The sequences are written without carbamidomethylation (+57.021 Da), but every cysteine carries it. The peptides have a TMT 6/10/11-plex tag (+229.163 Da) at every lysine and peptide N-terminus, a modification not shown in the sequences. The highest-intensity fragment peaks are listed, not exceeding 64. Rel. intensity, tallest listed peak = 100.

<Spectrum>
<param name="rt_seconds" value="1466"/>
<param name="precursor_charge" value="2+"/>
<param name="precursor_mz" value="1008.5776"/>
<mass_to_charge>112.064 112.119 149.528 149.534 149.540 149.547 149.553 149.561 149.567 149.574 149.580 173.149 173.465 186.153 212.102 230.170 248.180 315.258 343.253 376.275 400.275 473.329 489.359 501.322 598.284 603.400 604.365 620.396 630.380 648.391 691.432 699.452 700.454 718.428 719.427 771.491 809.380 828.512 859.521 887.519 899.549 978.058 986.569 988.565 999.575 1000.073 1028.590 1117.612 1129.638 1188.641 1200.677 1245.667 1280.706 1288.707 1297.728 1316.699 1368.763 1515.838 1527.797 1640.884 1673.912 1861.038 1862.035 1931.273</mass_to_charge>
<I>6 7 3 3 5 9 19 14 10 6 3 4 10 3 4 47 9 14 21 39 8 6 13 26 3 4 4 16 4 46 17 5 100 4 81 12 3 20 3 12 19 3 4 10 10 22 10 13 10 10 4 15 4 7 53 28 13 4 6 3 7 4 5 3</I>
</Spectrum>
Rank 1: IGTFAPATEAGAPNIK
Estimated confidence: almost certain
Modified residues: only the fixed ones; Formula: C86[13C]8H152N20[15N]2O26; Error: -2.5 ppm; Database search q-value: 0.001; Taxon: Chaetomium thermophilum; Neutral mass: 2015.141 Da; Specificity: one end was not made by the enzyme
Peak annotations:
212.102: internal PN
230.170: intact tag
315.258: a1
343.253: b1
376.275: y1
400.275: b2
473.329: a3
489.359: y2
501.322: b3
603.400: y3
620.396: a4
630.380: b4-H2O
648.391: b4
691.432: a5
700.454: y4
719.427: b5
771.491: y5
828.512: y6
859.521: a7
887.519: b7
899.549: y7
988.565: b8
999.575: precursor-H2O++
1000.073: precursor-NH3++
1028.590: y8
1117.612: b9
1129.638: y9
1188.641: b10
1200.677: y10
1245.667: b11
1280.706: y11-NH3
1288.707: a12
1297.728: y11
1316.699: b12
1368.763: y12
1515.838: y13
1527.797: b14
1640.884: b15
1673.912: y15

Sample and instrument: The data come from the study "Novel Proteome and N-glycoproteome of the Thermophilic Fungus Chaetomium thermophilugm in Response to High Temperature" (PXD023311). Sample organism: Thermochaetoides thermophila. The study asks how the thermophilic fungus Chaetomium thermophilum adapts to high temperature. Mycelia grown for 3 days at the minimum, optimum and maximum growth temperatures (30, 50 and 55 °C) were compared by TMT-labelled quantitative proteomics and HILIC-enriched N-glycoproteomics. Sample details: strain: CGMCC 3.17990; material: mycelium; medium: CCM medium; time: 3 days growth; temperature: 30, 50 and 55 °C mixed in one TMT set; fraction: 14. Digest: trypsin. Instrument and fragmentation method: Q Exactive Plus, HCD.